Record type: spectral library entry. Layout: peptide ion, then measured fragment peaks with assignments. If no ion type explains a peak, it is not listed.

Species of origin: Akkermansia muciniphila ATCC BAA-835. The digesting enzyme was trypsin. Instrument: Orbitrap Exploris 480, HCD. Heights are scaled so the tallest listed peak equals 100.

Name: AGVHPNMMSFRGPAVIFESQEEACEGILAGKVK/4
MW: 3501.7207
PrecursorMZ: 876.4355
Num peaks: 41
101.071 14 a2
102.055 28 Imm-E
110.071 26 Imm-H
120.081 40 Imm-F
129.102 36 y1-H2O
130.087 7 y1-NH3
147.113 13 y1
186.124 9 internal GK
216.099 12 internal SQ
241.083 8 internal EE-H2O
259.093 9 internal EE
277.119 11 internal FE
337.197 15 a4
345.141 8 internal ESQ
365.193 39 b4
431.298 19 y4
502.335 27 y5
615.421 35 y6
647.986 7 b18³⁺
727.351 9 b14²⁺
728.505 7 y7
729.362 7 y14-NH3²⁺
762.702 9 b21³⁺
776.880 59 b15²⁺
781.395 7 y15²⁺
785.527 40 y8
833.421 100 b16²⁺
872.188 9 p-NH3⁴⁺
872.441 16 p-NH3⁴⁺ iso1
906.957 45 b17²⁺
914.571 21 y9
971.478 59 b18²⁺
1005.983 14 b19-H2O²⁺
1014.986 22 b19²⁺
1017.575 39 y10
1079.023 16 b20²⁺
1079.525 33 b20²⁺ iso1
1088.606 34 y11
1217.650 22 y12
1346.687 13 y13
1388.123 12 b26²⁺
Est. probability: 99%